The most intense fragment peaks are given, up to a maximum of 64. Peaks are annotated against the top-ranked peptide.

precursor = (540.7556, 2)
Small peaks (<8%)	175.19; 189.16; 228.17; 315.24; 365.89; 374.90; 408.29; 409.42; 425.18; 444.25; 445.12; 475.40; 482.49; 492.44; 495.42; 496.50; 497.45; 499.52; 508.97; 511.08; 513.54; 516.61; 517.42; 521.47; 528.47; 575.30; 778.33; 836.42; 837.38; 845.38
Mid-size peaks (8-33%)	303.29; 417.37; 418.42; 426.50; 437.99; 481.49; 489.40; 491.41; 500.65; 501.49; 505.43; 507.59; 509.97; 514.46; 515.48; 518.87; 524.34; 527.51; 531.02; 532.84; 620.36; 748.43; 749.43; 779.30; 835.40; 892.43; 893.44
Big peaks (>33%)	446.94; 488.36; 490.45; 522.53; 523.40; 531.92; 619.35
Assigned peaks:
mz,ion
175.19,y1 +R
303.29,y2 +K
417.37,y3 +N
488.36,y4 +A
619.35,y5 +M
748.43,y6 +E
374.90,y6(2+)
835.40,y7 +S
418.42,y7(2+)
892.43,y8 +G
446.94,y8(2+)
490.45,y9(2+) +S
189.16,b2 +TS
778.33,b8
228.17,b3-H2O
315.24,b4-H2O
444.25,b5-H2O
575.30,b6-H2O
531.92,prec-H2O(2+)
489.40,y4 isotope
620.36,y5 isotope
749.43,y6 isotope
836.42,y7 isotope
893.44,y8 isotope
Assignment: TSGSEMANKR
Certainty: probable
Formula: C41H73N15O17S; Monoisotopic mass: 1079.5030 Da; Matched intensity: 55%; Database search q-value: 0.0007; Protein's organism: Homo sapiens; Precursor neutral mass: 1079.497 Da; Stretches of unproven order: none

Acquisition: The sample originates from Homo sapiens. Experimental condition: strain: HEK293T; material: cells, streptavidin pull-down of biotinylated proteins; genotype: BioID-CTNNB1 fusion, transient; treatment: biotin; dose: 50 µM biotin; time: 18 h biotin labelling; medium: DMEM with 10% fetal bovine serum. Digested with trypsin. MS/MS on LTQ Orbitrap Velos, fragmentation by CID. Expect fragment mass errors of up to 0.5 m/z.